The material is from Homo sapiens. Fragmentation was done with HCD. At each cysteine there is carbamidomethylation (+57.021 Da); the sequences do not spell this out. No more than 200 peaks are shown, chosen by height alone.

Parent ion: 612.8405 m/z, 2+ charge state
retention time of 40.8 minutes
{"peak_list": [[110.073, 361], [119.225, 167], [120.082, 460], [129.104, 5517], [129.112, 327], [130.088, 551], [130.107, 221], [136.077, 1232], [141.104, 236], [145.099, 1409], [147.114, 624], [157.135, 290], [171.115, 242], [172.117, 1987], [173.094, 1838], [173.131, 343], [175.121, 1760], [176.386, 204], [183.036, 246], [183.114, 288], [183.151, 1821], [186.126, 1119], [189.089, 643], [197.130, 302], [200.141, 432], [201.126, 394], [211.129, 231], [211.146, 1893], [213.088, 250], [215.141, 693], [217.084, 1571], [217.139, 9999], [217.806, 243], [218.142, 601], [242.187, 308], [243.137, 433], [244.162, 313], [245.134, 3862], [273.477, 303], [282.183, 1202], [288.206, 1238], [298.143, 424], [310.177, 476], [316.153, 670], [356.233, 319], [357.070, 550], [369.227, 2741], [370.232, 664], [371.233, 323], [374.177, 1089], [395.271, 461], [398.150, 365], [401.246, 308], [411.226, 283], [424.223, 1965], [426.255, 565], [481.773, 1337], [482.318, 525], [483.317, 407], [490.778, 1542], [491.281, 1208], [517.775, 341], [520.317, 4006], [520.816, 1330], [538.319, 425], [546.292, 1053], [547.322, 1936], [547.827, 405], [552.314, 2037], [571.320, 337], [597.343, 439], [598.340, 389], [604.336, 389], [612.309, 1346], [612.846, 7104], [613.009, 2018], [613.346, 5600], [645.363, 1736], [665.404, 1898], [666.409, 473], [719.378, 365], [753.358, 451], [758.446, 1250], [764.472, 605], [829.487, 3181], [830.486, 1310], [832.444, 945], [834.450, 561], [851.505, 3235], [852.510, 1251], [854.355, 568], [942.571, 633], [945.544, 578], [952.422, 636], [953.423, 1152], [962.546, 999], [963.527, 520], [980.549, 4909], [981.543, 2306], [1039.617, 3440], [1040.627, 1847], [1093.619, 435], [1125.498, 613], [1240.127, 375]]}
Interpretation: MLESVIKNYK (prob. 99%)
Mods: none
Formula: C55H93N13O16S
Theoretical neutral mass: 1223.6584 Da
Bonds covered: 9 of 9
Order not fixed by the main ion series: none
Fragment annotation:
129.104 y1-H2O
130.088 y1-NH3
130.107 y1-H2O isotope
136.077 imm Y
147.114 y1
189.089 internal-ES-CO
215.141 internal-LE-CO
217.084 internal-ES
217.139 a2
218.142 a2 isotope
242.187 internal-IK
243.137 internal-LE
245.134 b2
298.143 internal-ESV-H2O
310.177 y2
316.153 internal-ESV
356.233 internal-IKN
374.177 b3
424.223 y3
426.255 y7 2+
481.773 y8-H2O 2+
490.778 y8 2+
491.281 y8 2+ isotope
538.319 y9-H2O 2+
547.322 y9 2+
547.827 y9 2+ isotope
552.314 y4
612.846 prec 2+
613.346 prec 2+ isotope
665.404 y5
666.409 y5 isotope
764.472 y6
851.505 y7
852.510 y7 isotope
962.546 y8-H2O
963.527 y8-NH3
980.549 y8